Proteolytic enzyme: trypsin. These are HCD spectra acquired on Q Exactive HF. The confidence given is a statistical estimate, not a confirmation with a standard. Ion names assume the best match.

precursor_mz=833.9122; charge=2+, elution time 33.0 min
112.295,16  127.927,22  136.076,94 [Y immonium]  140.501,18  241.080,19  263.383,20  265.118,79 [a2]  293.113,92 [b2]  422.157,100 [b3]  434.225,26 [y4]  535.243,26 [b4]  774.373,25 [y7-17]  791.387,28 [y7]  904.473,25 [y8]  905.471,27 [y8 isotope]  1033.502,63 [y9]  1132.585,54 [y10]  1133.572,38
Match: YEELVEIQTQTGEK (firm)
Modified residues: none; Formula: C72H115N17O28; Mass error: +0.1 ppm; Backbone bonds with an ion: 7 of 13; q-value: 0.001; Measured neutral mass: 1665.810 Da; Residues the ladder does not order: Y1-E2, Q8-Q10, T11-K14